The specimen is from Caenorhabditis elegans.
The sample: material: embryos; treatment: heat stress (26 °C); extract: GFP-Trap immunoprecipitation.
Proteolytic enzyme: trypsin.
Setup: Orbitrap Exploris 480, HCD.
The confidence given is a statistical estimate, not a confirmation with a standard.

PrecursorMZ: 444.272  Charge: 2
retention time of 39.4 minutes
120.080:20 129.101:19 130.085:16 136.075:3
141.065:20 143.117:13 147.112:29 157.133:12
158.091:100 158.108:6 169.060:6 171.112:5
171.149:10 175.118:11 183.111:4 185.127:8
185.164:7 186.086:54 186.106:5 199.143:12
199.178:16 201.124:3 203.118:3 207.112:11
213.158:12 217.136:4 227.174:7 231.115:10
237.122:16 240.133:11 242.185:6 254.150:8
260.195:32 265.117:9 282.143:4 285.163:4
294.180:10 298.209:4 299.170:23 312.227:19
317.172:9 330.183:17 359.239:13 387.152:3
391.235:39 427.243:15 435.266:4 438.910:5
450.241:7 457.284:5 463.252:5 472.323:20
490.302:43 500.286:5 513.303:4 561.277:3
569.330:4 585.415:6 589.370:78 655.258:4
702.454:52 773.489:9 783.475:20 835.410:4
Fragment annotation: 147.112 [y1], 260.195 [y2], 391.235 [y3], 490.302 [y4], 589.370 [y5], 702.454 [y6], 773.489 [y7], 186.086 [b2], 299.170 [b3], 129.101 [y1-H2O], 130.085 [y1-NH3], 242.185 [y2-H2O], 169.060 [b2-NH3], 282.143 [b3-NH3], 158.091 [a2], 435.266 [parent-H2O(2+)], 157.133 [internal AI-CO], 171.149 [internal VV-CO], 185.127 [internal AI], 185.164 [internal IV-CO], 199.143 [internal VV], 203.118 [internal VM-CO], 213.158 [internal IV], 231.115 [internal VM], 312.227 [internal IVV], 330.183 [internal VVM]
Suggested sequence: NAIVVMLK (very high, 99%)
Molecular formula: C40H74N10O10S
Intensity explained: 66%
Backbone bonds with an ion: 7 of 7
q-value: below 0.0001
From protein: RNA helicase (ddx-19, Q22308)
Measured neutral mass: 886.529 Da